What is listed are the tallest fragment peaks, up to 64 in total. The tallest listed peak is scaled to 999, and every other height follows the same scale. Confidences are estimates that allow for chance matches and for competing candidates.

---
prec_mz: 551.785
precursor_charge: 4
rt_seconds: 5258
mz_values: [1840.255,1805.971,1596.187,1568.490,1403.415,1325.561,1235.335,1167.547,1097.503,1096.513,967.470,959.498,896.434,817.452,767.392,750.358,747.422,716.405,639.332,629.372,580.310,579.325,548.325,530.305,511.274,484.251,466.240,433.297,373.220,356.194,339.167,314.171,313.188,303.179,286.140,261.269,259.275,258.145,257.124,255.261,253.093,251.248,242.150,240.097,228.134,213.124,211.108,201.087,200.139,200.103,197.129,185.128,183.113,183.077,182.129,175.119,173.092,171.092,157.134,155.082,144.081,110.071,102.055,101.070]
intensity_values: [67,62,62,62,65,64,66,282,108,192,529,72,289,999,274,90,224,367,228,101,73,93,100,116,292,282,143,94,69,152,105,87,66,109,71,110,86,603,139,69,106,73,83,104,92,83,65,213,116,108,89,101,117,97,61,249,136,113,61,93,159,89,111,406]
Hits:
#1 QVQQLQAQLAEAEQQHAQR (confidence 99%)
Calculated mass: 2203.1094 Da
Backbone bonds with an ion: 12 of 18
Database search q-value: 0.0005
Protein: Rootletin (MGAL_10B045041, A0A8B6DSH5)
Position in protein: 23-41
Order taken from the database: Q1-V2, L5-L9, H16-A17
Assignments: 101.070 is a1, 102.055 is immonium E, 110.071 is immonium H, 157.134 is int. LA-CO, 173.092 is int. AE-CO, 175.119 is y1, 183.077 is int. AE-H2O, 185.128 is int. LA, 200.103 is int. QA, 200.139 is a2, 201.087 is int. AE, 211.108 is b2-NH3, 228.134 is b2, 242.150 is int. QL, 257.124 is int. QQ, 303.179 is y2, 313.188 is int. LQA, 314.171 is int. LAE, 339.167 is b3-NH3, 356.194 is b3, 466.240 is b4-H2O, 484.251 is b4, 511.274 is y4, 579.325 is b5-H2O, 580.310 is b5-NH3, 639.332 is y5, 750.358 is y6-NH3, 767.392 is y6, 896.434 is y7, 967.470 is y8, 1096.513 is y9, 1167.547 is y10

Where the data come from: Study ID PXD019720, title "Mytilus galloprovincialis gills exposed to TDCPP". The material is from Mytilus galloprovincialis. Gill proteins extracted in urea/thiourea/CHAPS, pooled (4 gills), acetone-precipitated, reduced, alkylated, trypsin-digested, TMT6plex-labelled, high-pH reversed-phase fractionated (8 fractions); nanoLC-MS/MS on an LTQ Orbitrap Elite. Digestion enzyme: trypsin. The peptides were measured on LTQ Orbitrap Elite.